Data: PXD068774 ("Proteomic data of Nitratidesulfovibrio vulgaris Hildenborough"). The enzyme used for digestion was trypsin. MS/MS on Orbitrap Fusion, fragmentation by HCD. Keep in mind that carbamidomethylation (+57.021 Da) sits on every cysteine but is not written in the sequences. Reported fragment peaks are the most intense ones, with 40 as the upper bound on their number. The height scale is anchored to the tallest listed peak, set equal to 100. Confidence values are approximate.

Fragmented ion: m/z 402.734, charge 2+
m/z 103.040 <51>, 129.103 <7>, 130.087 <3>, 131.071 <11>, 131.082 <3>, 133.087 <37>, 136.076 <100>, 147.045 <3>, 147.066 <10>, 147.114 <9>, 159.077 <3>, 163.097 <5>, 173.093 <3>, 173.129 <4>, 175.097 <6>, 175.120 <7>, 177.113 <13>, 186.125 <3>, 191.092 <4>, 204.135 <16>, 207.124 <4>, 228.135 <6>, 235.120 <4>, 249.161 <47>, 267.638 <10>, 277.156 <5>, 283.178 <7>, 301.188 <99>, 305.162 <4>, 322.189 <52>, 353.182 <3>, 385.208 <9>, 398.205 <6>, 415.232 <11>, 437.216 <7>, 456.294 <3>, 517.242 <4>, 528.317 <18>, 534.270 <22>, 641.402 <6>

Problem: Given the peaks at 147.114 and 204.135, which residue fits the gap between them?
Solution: Gap of 57.021 observed, consistent with residue mass 57.021 for glycine (G).

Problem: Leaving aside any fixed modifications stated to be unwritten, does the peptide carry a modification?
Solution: No modifications to list.

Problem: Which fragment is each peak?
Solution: 147.114 [y1] | 204.135 [y2] | 301.188 [y3] | 415.232 [y4] | 528.317 [y5] | 641.402 [y6] | 277.156 [b2] | 129.103 [y1-H2O] | 130.087 [y1-NH3] | 186.125 [y2-H2O] | 283.178 [y3-H2O] | 398.205 [y4-NH3] | 249.161 [a2] | 228.135 [LN internal] | 136.076 [immonium Y]

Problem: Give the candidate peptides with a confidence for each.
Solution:
1. YILNPGK (almost certain, 99%)